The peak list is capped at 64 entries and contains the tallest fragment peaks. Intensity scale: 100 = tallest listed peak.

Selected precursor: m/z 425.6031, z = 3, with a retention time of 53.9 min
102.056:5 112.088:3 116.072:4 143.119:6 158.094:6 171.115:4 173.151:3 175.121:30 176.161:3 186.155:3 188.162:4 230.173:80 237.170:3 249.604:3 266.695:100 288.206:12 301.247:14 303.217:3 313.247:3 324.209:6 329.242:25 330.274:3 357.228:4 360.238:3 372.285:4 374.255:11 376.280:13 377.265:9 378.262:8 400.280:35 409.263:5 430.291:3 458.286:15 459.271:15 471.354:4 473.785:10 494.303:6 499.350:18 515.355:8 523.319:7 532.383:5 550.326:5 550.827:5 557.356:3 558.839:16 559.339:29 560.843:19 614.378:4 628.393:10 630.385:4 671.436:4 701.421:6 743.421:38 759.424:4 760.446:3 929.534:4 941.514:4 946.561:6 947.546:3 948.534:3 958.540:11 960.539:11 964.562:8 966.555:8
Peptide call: (tmt)-VAVEDK(tmt)R
Conf.: very high, 99%
Other possibilities: none close
Elemental formula: C50[13C]8H101N13[15N]2O16
Calculated monoisotopic mass: 1273.7760 Da
Explained intensity: 60%
Protein: Penicillin-binding protein 1A (Dhaf_0235, B8G0N4)
Position in protein: 102-108
Termini: one end was not made by the enzyme
Identified fragments: y2^2 = 266.695; whole tag = 230.173; b5 = 743.421; b2 = 400.280; y1 = 175.121; b1 = 329.242; b3 = 499.350; a1 = 301.247; y6^2 = 473.785; b4 = 628.393; y2-NH3 = 515.355; internal AV-CO = 143.119; y3^2 = 324.209; y1-NH3 = 158.094; y6 = 946.561; y2 = 532.383; E immonium = 102.056; y6-NH3 = 929.534; a2 = 372.285; a3 = 471.354; y3-NH3 = 630.385; internal AV = 171.115; y4-NH3 = 759.424; R-NH3 immonium = 112.088

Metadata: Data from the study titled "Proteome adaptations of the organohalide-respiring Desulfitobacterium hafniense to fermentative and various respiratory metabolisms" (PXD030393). The sample derives from Desulfitobacterium hafniense DCB-2. Sample conditions: strain: DCB-2; material: cells; extract: OFF-Gel peptide fraction; fraction: 07. The peptides come from proteins digested with trypsin. The instrument in this experiment was Orbitrap Fusion Lumos; ions were fragmented by HCD.